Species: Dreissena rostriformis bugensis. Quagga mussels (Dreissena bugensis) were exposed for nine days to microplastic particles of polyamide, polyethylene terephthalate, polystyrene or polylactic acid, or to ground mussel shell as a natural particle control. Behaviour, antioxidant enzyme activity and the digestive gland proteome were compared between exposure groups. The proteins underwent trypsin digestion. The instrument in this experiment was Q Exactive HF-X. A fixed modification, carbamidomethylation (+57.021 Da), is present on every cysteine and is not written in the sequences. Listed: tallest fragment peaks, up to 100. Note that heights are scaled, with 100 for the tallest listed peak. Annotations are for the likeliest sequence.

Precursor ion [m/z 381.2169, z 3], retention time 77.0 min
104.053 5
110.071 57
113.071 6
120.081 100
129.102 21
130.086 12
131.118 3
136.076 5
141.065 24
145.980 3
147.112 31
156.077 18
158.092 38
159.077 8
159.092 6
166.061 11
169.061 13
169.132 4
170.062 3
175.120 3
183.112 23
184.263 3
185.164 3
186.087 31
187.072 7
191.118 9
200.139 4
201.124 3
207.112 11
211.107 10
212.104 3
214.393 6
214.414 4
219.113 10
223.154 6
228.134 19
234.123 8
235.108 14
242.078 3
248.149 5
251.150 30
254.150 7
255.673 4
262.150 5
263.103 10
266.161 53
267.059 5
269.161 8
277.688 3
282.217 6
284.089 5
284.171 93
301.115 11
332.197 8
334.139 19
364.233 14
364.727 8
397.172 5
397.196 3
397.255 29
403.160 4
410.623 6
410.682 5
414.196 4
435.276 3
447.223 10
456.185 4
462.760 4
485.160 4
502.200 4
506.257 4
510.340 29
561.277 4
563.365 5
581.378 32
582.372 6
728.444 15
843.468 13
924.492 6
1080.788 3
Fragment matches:
y1 +K	147.112
y2 +H	284.171
y3 +I	397.255
y4 +L	510.340
y4^2	255.673
y5 +A	581.378
y6 +F	728.444
y6^2	364.727
y7 +D	843.468
b2 +LN	228.134
b4 +AD	414.196
y1-H2O	129.102
y1-NH3	130.086
y2-H2O	266.161
b2-NH3	211.107
b4-NH3	397.172
a2	200.139
internal NA-CO	158.092
internal AD-CO	159.077
internal NA	186.087
internal AD	187.072
internal FA-CO	191.118
internal FA	219.113
internal IH-CO	223.154
internal DF-CO	235.108
internal IH	251.150
internal DF	263.103
internal NAD	301.115
internal FAL	332.197
internal ADF	334.139
internal LIH	364.233
internal DFAL	447.223
Imm-H	110.071
Imm-F	120.081
Assignment: LNADFALIHK
ID confidence: 99%
Formula: C53H84N14O14; Calculated mass: 1140.6291 Da; Mass error: -0.2 ppm; Source protein: ribose-phosphate diphosphokinase (DPMN_115477, A0A9D4KM13); Location: 59-68; Order not shown by the fragments: L1-N2